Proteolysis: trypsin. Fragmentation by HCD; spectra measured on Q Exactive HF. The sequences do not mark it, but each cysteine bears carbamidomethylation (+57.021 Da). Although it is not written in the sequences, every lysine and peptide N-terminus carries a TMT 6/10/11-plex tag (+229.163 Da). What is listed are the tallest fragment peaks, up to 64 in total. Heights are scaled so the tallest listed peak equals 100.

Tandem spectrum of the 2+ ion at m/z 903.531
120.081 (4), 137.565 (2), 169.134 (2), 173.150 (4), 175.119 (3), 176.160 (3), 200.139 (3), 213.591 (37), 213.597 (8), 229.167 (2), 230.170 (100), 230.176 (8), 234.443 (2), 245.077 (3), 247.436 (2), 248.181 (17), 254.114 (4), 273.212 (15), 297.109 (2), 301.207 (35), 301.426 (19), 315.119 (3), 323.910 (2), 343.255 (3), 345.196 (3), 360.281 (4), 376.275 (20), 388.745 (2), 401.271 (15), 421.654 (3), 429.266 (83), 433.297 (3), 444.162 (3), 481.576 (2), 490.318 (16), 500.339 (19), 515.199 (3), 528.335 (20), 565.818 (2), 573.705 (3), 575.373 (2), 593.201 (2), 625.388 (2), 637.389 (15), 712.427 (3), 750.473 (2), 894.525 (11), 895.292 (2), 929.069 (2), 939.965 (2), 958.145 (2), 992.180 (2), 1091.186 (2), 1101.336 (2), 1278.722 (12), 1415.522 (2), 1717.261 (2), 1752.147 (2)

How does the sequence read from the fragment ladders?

From precursor m/z 903.531 and charge 2+, the neutral mass comes to 1805.047 Da.

y-ion ladder, read starting at the C-terminus, from H2O plus a proton (19.018):
y1 376.275: +357.257 = K(+229.16)
y2 490.318: +114.043 = N
y3 637.389: +147.071 = F
y4 750.473: +113.084 = L/I
y6 894.525: +144.052 = perhaps G + S (order unknown)
y? 1278.722: +384.197 = a gap (residues unknown)
End of the y ladder to MH+: 527.33 = a gap (residues unknown)

From the N-terminus, the b series, with one proton (1.007) as its origin:
b1 301.207: +300.200 = A with the terminal +229.16
b2 429.266: +128.059 = Q
b3 528.335: +99.069 = V
b4 625.388: +97.053 = P
b5 712.427: +87.039 = S

Given the precursor mass, the b ion at 712.427 and the y ion at 894.525 break bonds that are 200.11 apart: perhaps L/I + S, or T + V (order unknown)

What the steps support is AQVPS[gap 200.11][gap 144.052]LFNK; they leave the rest open. L = Leu or Ile.

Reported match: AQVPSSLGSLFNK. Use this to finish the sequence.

- SL: calculated 200.116, observed 200.11
- GS: calculated 144.053, observed 144.052
Peptide mass: 1805.045 Da (calculated).

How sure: almost certain, 99%
Marked peaks: 120.08: Imm-F; 230.17: intact tag; 273.21: a1+; 301.21: b1+; 376.28: y1+; 401.27: a2+; 429.27: b2+; 490.32: y2+; 500.34: a3+; 528.34: b3+; 625.39: b4+; 637.39: y3+; 712.43: b5+; 750.47: y4+; 894.53: y6+; 1278.72: y10+